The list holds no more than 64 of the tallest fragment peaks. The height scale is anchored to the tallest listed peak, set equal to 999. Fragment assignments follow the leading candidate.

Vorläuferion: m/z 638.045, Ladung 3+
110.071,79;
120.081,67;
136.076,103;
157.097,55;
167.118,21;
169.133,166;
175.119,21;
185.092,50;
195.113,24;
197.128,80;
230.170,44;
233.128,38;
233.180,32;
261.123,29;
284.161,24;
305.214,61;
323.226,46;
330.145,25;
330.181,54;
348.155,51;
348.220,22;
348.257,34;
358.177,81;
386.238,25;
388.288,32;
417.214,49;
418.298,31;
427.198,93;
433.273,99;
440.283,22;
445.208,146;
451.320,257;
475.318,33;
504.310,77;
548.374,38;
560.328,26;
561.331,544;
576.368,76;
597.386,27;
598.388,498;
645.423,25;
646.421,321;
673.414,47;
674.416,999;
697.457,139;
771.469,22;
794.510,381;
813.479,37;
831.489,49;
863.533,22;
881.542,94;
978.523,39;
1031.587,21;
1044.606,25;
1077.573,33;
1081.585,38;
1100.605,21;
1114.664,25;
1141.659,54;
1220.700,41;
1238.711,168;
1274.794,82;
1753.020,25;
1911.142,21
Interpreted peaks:
120.081  immonium F
136.076  immonium Y
157.097  int(SP-CO)
167.118  int(PP-CO)
169.133  int(PV-CO)
185.092  int(SP)
195.113  int(PP)
197.128  int(PV)
233.128  int(PY-CO)
261.123  int(PY)
284.161  int(SPV)
305.214  whole tag
330.145  int(PYS-H2O)
348.155  int(PYS)
358.177  int(PPY)
433.273  b1
445.208  int(PPYS)
451.320  y1
504.310  b2
561.331  b3
598.388  y2
646.421  a4
674.416  b4
697.457  y3
771.469  b5
794.510  y4
863.533  y5-H2O
881.542  y5
1031.587  b7
1044.606  y6
1100.605  b8-H2O
1141.659  y7
1220.700  y8-H2O
1238.711  y8
First choice: [TMTpro]-QAGLPPYSPVFK[TMTpro]
Confidence: almost certain
Chemical formula: C79[13C]14H144N16[15N]4O22
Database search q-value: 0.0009
From protein: Mitochondrial carrier homolog 1 (Mtch1, B0BN30)
Taxon: Rattus norvegicus
Measured neutral mass: 1911.113 Da
Specificity: one end was not made by the enzyme

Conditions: This sample is of Rattus norvegicus origin. The sample: material: hippocampus; time: aged (70 weeks old at start); tmt mix: ethanol gavage and water gavage rats; fraction: 15. Proteins were digested with trypsin. Recorded on Q Exactive HF.